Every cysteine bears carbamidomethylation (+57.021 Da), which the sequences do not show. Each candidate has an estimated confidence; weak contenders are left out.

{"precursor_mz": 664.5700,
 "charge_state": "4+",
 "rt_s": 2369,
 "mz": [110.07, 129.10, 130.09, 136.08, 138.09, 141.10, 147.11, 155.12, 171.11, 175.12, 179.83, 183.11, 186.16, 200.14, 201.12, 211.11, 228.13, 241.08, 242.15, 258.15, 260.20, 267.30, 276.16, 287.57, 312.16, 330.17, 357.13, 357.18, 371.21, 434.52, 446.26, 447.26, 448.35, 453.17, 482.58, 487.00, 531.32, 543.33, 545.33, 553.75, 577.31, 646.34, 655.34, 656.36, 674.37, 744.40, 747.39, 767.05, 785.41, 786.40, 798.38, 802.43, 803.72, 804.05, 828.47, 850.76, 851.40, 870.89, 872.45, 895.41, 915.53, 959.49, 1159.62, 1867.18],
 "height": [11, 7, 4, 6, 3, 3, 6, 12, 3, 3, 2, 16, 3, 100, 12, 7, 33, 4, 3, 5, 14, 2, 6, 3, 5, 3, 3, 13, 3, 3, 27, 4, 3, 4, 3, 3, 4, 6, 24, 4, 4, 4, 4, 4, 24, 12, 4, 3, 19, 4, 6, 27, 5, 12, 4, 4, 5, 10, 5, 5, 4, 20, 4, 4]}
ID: NLEEGHSSTVAAHYN[+0.9840]ELQEVGLEK (high)
Chemical formula: C113H175N31O43
Theoretical neutral mass: 2654.2460 Da
Explained intensity: 59%
Bonds covered: 8 of 23
Protein: mRNA cap guanine-N(7) methyltransferase (RNMT, O43148)
Taxon: Homo sapiens
Precursor neutral mass: 2654.251 Da
Stretches of unproven order: N1-L2, E4-L17, G21-L22
Ion assignments: a2 at 200.14 | b2 at 228.13 | y7 at 802.43 | y4 at 446.26 | y5 at 545.33 | y6 at 674.37 | int(TV-H2O) at 183.11 | b3 at 357.18 | int(TV) at 201.12 | imm. H at 110.07 | b2-NH3 at 211.11 | y1-H2O at 129.10 | imm. Y at 136.08 | y1 at 147.11 | y2 at 276.16 | y2-H2O at 258.15 | y1-NH3 at 130.09 | y6-H2O at 656.36 | int(EEGH) at 453.17 | int(VA) at 171.11 | int(LQ) at 242.15

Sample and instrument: Sample origin: Homo sapiens. Proteolytic enzyme: trypsin. Precursors were fragmented using HCD.